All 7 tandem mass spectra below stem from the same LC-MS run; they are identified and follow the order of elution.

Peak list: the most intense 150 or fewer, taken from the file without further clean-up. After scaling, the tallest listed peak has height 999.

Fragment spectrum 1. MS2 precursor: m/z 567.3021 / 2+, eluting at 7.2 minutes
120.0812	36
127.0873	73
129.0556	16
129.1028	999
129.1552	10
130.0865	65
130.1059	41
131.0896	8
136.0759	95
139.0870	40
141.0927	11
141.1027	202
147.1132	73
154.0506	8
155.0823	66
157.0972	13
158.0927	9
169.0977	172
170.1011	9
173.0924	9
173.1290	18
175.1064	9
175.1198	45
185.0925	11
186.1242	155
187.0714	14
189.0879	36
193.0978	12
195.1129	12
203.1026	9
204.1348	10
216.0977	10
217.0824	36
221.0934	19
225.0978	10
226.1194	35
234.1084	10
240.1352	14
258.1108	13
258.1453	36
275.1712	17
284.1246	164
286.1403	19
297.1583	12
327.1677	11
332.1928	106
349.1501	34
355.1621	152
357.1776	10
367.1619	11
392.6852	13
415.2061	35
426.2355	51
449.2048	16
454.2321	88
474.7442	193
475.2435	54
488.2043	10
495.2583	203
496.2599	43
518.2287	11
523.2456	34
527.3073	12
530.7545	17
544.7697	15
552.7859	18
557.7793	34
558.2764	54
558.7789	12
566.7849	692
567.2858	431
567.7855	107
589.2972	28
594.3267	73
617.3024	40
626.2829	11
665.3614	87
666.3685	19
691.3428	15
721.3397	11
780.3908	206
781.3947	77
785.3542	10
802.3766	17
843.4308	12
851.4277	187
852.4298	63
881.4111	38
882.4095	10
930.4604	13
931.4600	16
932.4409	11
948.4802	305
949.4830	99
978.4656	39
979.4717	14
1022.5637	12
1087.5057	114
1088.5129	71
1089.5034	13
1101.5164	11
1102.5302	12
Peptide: GKPADAVYGQK
ID confidence: confident
Calculated mass: 1132.5877 Da | Matched intensity: 59% | Stretches of unproven order: G1-K2
Fragment ions:
ion	m/z
y1	147.1132
y2	275.1712
y3	332.1928
y4	495.2583
y5	594.3267
y6	665.3614
y7	780.3908
y8	851.4277
y9	948.4802
y9 2+	474.7442
b2	186.1242
y1-H2O	129.1028
y1-NH3	130.0865
y2-NH3	258.1453
y9-NH3	931.4600
b2-NH3	169.0977
b5-H2O 2+	226.1194
internal AD	187.0714
internal YG-CO	193.0978
internal YG	221.0934
internal ADA	258.1108
internal PAD	284.1246
internal DAV	286.1403
internal YGQ	349.1501
internal PADA	355.1621
internal ADAV	357.1776
internal DAVY	449.2048
internal PADAV	454.2321
Y immonium	136.0759
y1-H2O M+1	130.1059
y1-NH3 M+1	131.0896
b2-NH3 M+1	170.1011
y9 2+ M+1	475.2435
y4 M+1	496.2599
y6 M+1	666.3685
y7 M+1	781.3947
y8 M+1	852.4298
y9 M+1	949.4830

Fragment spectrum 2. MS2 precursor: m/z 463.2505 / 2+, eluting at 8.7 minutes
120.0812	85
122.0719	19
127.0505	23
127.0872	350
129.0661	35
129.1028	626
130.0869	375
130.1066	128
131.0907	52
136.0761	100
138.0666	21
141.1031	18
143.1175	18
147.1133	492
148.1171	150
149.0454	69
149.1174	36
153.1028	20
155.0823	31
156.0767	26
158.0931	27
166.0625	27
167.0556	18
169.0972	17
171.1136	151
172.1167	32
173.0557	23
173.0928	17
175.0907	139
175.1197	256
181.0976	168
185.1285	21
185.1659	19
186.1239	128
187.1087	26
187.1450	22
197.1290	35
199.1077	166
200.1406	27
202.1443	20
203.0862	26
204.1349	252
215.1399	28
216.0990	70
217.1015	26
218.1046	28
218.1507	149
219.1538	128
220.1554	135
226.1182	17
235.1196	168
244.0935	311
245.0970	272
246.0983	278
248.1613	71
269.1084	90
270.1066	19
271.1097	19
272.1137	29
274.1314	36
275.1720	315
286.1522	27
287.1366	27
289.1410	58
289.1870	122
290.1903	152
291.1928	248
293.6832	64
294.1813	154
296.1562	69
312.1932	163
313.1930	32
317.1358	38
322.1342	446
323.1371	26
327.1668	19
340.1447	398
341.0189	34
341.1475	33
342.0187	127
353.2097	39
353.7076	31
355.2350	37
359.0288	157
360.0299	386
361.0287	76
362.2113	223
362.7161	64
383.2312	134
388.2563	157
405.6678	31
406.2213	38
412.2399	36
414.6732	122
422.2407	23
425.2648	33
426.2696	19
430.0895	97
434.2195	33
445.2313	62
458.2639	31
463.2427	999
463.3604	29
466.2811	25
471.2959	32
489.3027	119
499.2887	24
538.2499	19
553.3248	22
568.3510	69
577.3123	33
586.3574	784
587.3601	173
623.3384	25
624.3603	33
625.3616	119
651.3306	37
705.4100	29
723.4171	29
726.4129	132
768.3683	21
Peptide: AMHPTLAGK
ID confidence: confident
Calculated mass: 924.4851 Da | Matched intensity: 45% | Stretches of unproven order: A1-M2
Fragment ions:
ion	m/z
y1	147.1133
y2	204.1349
y3	275.1720
y4	388.2563
y5	489.3027
y6	586.3574
y6 2+	293.6832
y7	723.4171
y7 2+	362.2113
b2	203.0862
b3	340.1447
b5	538.2499
b6	651.3306
y1-H2O	129.1028
y1-NH3	130.0869
y2-H2O	186.1239
y2-NH3	187.1087
y5-H2O	471.2959
y6-H2O	568.3510
y7-H2O	705.4100
y7-H2O 2+	353.2097
b3-H2O	322.1342
a2	175.0907
a6	623.3384
internal PTL-H2O	294.1813
internal PTL	312.1932
internal PTLA	383.2312
y1-H2O M+1	130.1066
y1-NH3 M+1	131.0907
y1 M+1	148.1171
b3-H2O M+1	323.1371
b3 M+1	341.1475
y7 2+ M+1	362.7161
y6 M+1	587.3601

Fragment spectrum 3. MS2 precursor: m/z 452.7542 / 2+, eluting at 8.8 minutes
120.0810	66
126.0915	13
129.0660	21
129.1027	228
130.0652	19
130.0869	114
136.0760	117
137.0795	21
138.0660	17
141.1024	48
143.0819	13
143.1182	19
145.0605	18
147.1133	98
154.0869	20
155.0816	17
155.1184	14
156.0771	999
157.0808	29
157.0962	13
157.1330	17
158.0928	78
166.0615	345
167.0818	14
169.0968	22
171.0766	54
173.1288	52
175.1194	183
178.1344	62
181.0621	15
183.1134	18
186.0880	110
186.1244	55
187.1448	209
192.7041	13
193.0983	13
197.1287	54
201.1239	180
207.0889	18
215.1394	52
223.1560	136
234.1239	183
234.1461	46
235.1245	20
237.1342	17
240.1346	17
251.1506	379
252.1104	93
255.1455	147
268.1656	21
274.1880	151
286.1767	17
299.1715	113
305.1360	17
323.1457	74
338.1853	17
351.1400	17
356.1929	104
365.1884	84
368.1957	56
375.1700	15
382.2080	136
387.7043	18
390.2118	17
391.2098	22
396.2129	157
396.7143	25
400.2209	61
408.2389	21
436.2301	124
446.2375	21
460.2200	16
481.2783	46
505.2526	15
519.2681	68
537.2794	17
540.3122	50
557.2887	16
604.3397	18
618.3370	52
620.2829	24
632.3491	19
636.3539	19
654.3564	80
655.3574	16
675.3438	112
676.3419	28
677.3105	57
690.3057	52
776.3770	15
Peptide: IHNAITVH
ID confidence: confident
Calculated mass: 903.4926 Da | Matched intensity: 40% | Stretches of unproven order: none
Fragment ions:
ion	m/z
y1	156.0771
y2	255.1455
y3	356.1929
y5	540.3122
y6	654.3564
y7 2+	396.2129
b2	251.1506
b4	436.2301
y1-H2O	138.0660
y2-H2O	237.1342
y3-H2O	338.1853
b6-H2O	632.3491
a2	223.1560
internal AIT-H2O	268.1656
internal AIT	286.1767
internal NAI	299.1715
internal HNA	323.1457
internal NAIT	400.2209
y1 M+1	157.0808
y7 2+ M+1	396.7143
y6 M+1	655.3574

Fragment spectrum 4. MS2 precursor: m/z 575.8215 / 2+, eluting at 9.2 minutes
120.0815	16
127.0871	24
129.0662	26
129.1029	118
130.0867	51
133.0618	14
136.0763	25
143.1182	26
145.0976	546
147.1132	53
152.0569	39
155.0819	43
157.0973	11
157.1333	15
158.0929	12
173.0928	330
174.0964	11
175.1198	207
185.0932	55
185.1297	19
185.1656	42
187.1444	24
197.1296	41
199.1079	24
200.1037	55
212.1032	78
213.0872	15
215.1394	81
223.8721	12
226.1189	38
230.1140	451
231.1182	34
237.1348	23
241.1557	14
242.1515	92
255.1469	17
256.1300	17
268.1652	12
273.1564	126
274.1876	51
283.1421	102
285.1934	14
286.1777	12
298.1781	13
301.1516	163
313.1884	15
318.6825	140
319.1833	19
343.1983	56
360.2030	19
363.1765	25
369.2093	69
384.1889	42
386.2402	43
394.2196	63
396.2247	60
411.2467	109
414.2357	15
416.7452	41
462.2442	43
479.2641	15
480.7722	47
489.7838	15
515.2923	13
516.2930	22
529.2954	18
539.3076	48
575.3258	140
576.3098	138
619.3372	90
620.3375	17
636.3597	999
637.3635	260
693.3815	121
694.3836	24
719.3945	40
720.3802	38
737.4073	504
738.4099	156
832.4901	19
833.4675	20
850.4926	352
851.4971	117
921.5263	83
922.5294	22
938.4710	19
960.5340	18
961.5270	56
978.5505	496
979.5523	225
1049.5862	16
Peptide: TAGALTPQHVR
ID confidence: confident
Calculated mass: 1149.6255 Da | Matched intensity: 86% | Stretches of unproven order: none
Fragment ions:
ion	m/z
y1	175.1198
y2	274.1876
y3	411.2467
y4	539.3076
y5	636.3597
y5 2+	318.6825
y6	737.4073
y6 2+	369.2093
y7	850.4926
y8	921.5263
y9	978.5505
y9 2+	489.7838
y10	1049.5862
b2	173.0928
b3	230.1140
b4	301.1516
b5	414.2357
y1-NH3	158.0929
y3-NH3	394.2196
y5-NH3	619.3372
y6-H2O	719.3945
y6-NH3	720.3802
y6-H2O 2+	360.2030
y7-H2O	832.4901
y7-NH3	833.4675
y7-H2O 2+	416.7452
y9-H2O	960.5340
y9-NH3	961.5270
y9-H2O 2+	480.7722
y10-H2O 2+	516.2930
b2-H2O	155.0819
b3-H2O	212.1032
b4-H2O	283.1421
b5-H2O	396.2247
a2	145.0976
a4	273.1564
a5	386.2402
internal AG	129.0662
internal AL-CO	157.1333
internal AL	185.1297
internal LT-CO	187.1444
internal LT-H2O	197.1296
internal TP	199.1079
internal AGA	200.1037
internal LT	215.1394
internal PQ	226.1189
internal HV	237.1348
internal GAL	242.1515
internal ALT-H2O	268.1652
internal ALT	286.1777
internal AGAL	313.1884
internal GALT	343.1983
internal PQH	363.1765
internal PQHV	462.2442
b2 M+1	174.0964
b3 M+1	231.1182
y5 2+ M+1	319.1833
y5-NH3 M+1	620.3375
y5 M+1	637.3635
y6 M+1	738.4099
y7 M+1	851.4971
y8 M+1	922.5294
y9 M+1	979.5523

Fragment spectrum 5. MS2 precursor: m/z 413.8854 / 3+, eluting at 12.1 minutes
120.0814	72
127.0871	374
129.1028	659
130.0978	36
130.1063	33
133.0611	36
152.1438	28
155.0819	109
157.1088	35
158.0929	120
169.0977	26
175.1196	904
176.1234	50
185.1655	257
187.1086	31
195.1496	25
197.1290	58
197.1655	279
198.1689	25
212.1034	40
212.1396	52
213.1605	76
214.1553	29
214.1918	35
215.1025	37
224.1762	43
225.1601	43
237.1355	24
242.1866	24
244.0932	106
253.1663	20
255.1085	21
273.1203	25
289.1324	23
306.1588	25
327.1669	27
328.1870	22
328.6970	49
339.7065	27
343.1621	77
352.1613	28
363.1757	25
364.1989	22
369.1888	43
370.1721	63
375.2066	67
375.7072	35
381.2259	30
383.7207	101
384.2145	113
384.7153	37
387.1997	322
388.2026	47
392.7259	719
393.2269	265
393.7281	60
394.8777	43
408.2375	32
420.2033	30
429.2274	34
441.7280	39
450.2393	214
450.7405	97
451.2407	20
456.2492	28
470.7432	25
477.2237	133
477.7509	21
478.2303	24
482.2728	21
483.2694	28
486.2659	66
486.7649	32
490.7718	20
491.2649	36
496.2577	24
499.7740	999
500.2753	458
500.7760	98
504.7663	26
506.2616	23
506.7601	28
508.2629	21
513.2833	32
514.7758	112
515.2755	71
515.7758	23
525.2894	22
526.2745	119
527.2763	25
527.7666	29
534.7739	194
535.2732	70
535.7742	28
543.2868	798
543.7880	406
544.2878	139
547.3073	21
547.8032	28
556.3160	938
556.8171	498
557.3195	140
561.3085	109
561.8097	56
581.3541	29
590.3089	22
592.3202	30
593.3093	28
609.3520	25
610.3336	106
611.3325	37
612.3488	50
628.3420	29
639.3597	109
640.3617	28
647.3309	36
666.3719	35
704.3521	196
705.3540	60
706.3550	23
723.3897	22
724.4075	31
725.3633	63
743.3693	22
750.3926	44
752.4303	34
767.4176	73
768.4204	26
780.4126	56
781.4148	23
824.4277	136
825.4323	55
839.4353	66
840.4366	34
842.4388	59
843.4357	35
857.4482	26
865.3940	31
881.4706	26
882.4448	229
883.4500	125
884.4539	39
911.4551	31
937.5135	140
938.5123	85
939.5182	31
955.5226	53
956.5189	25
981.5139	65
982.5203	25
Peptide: GPGGPR(me)GGLGGGMR
ID confidence: probable
Calculated mass: 1238.6302 Da | Matched intensity: 29% | Stretches of unproven order: P5-R6
Fragment ions:
ion	m/z
y1	175.1196
y2	306.1588
y4	420.2033
y5	477.2237
y6	590.3089
y7	647.3309
y8	704.3521
y10 2+	486.2659
y11 2+	514.7758
y12 2+	543.2868
y13 3+	394.8777
b2	155.0819
b3	212.1034
y1-H2O	157.1088
y1-NH3	158.0929
y2-NH3	289.1324
y9-NH3	857.4482
y9-NH3 2+	429.2274
y10-NH3 2+	477.7509
y11-NH3 2+	506.2616
y12-NH3 2+	534.7739
a2	127.0871
y1 M+1	176.1234
y5 M+1	478.2303
y10 2+ M+1	486.7649
y11-NH3 2+ M+1	506.7601
y11 2+ M+1	515.2755
y11 2+ M+2	515.7758
y12-NH3 2+ M+1	535.2732
y12-NH3 2+ M+2	535.7742
y12 2+ M+1	543.7880
y12 2+ M+2	544.2878
y8 M+1	705.3540
y8 M+2	706.3550

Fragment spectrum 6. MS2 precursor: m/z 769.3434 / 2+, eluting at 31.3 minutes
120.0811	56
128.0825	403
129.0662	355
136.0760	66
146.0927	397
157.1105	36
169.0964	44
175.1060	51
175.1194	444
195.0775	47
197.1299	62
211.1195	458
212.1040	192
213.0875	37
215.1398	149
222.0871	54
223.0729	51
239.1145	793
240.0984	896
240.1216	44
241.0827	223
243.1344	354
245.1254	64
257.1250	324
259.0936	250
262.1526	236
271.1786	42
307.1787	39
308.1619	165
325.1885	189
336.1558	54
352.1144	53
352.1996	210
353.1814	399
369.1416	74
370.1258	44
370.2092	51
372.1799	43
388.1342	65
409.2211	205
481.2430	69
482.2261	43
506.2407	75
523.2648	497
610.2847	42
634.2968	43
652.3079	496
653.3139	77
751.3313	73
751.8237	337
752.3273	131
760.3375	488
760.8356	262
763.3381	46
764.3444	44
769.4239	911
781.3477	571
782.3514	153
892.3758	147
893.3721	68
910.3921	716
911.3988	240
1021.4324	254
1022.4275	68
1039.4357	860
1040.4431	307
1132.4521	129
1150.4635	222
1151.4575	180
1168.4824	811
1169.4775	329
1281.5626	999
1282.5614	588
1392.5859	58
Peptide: QQLEEEEENFSR
ID confidence: confident
Calculated mass: 1536.6692 Da | Matched intensity: 75% | Stretches of unproven order: none
Fragment ions:
ion	m/z
y1	175.1194
y2	262.1526
y3	409.2211
y4	523.2648
y5	652.3079
y6	781.3477
y7	910.3921
y8	1039.4357
y9	1168.4824
y10	1281.5626
b2	257.1250
b3	370.2092
y1-H2O	157.1105
y2-NH3	245.1254
y4-NH3	506.2407
y5-H2O	634.2968
y6-H2O	763.3381
y7-H2O	892.3758
y8-H2O	1021.4324
y9-H2O	1150.4635
y11-NH3	1392.5859
b2-H2O	239.1145
b2-NH3	240.0984
b3-H2O	352.1996
b3-NH3	353.1814
b4-H2O	481.2430
b4-NH3	482.2261
b5-H2O	610.2847
p-H2O 2+	760.3375
internal LE-CO	215.1398
internal EE-H2O	241.0827
internal LE	243.1344
internal EE	259.0936
internal EEE-H2O	370.1258
internal LEE	372.1799
internal EEE	388.1342
F immonium	120.0811
y5 M+1	653.3139
p-H2O 2+ M+1	760.8356
y6-H2O M+1	764.3444
y6 M+1	782.3514
y7-H2O M+1	893.3721
y7 M+1	911.3988
y8-H2O M+1	1022.4275
y8 M+1	1040.4431
y9-H2O M+1	1151.4575
y9 M+1	1169.4775
y10 M+1	1282.5614

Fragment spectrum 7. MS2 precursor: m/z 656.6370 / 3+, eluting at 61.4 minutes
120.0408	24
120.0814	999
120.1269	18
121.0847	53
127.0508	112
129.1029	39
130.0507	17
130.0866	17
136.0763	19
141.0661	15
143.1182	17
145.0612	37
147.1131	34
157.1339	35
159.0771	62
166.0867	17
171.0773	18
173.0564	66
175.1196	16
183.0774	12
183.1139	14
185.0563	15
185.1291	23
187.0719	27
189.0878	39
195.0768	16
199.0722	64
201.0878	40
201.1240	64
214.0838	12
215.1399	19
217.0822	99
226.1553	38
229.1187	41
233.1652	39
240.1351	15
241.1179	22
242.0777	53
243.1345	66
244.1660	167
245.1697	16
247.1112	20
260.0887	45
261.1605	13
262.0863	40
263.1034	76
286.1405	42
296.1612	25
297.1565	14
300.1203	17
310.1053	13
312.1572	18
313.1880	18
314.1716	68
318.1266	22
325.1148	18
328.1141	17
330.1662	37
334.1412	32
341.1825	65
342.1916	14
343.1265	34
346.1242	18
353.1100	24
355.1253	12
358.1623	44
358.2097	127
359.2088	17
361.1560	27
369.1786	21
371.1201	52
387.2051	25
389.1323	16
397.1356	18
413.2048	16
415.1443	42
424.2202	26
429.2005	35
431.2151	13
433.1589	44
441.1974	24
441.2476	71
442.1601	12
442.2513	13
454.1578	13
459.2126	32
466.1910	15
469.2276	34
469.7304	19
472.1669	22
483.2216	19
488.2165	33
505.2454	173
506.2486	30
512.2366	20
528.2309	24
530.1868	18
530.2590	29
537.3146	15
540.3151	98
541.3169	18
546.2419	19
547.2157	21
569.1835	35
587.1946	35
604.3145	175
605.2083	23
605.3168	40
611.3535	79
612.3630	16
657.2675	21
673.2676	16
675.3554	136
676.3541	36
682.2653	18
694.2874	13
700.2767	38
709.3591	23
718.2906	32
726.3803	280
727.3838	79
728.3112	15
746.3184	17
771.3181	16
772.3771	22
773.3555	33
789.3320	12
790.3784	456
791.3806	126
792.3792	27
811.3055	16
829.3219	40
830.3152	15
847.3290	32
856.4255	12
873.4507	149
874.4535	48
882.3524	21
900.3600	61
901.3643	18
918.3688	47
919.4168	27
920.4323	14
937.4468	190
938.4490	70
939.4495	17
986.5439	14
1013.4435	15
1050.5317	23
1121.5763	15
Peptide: GDSETDLEALFN(deam)AVM(ox)NPK
ID confidence: confident
Calculated mass: 1966.8830 Da | Matched intensity: 82% | Stretches of unproven order: G1-D2, T5-D6
Fragment ions:
ion	m/z
y1	147.1131
y2	244.1660
y3	358.2097
y4	505.2454
y5	604.3145
y6	675.3554
y7	790.3784
y8	937.4468
y8 2+	469.2276
y9	1050.5317
y10	1121.5763
b2	173.0564
b3	260.0887
b4	389.1323
b6	605.2083
b7	718.2906
b8	847.3290
b9	918.3688
y1-H2O	129.1029
y1-NH3	130.0866
y2-H2O	226.1553
y3-NH3	341.1825
y4-CH4SO	441.2476
y4-NH3	488.2165
y5-CH4SO	540.3151
y6-CH4SO	611.3535
y7-CH4SO	726.3803
y7-NH3	773.3555
y8-CH4SO	873.4507
b3-H2O	242.0777
b4-H2O	371.1201
b5-H2O	472.1669
b6-H2O	587.1946
b7-H2O	700.2767
b8-H2O	829.3219
b9-H2O	900.3600
b10-H2O	1013.4435
a2	145.0612
internal AL-CO	157.1339
internal N(deam)A-CO	159.0771
internal EA-H2O	183.0774
internal AL	185.1291
internal N(deam)A	187.0719
internal SE-CO	189.0878
internal SE-H2O	199.0722
internal EA	201.0878
internal DL-CO	201.1240
internal LE-CO	215.1399
internal SE	217.0822
internal DL	229.1187
internal LF-CO	233.1652
internal LE	243.1345
internal VM(ox)	247.1112
internal LF	261.1605
internal M(ox)N	262.0863
internal FN(deam)	263.1034
internal N(deam)AV	286.1405
internal LEA-H2O	296.1612
internal TDL-H2O	312.1572
internal LEA	314.1716
internal ETD-H2O	328.1141
internal TDL	330.1662
internal FN(deam)A	334.1412
internal ETD	346.1242
internal DLE	358.1623
internal VM(ox)N	361.1560
internal DLEA	429.2005
internal DSET	433.1589
internal ETDL	459.2126
F immonium	120.0814
F immonium M+1	121.0847
y2 M+1	245.1697
y4-CH4SO M+1	442.2513
y8 2+ M+1	469.7304
y4 M+1	506.2486
y5-CH4SO M+1	541.3169
y5 M+1	605.3168
y6 M+1	676.3541
y7-CH4SO M+1	727.3838
y7 M+1	791.3806
y7 M+2	792.3792
y8-CH4SO M+1	874.4535
b9-H2O M+1	901.3643
y8 M+1	938.4490
y8 M+2	939.4495

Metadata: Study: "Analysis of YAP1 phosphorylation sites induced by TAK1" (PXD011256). The biological source of the sample is Homo sapiens. The sample: strain: HEK293T; material: cells; genotype: Flag-YAP with HA-TAK1 overexpression; extract: anti-Flag immunoprecipitate (YAP). Proteolytic enzyme: trypsin. Fragmentation was carried out by HCD, with LTQ Orbitrap Elite as the instrument.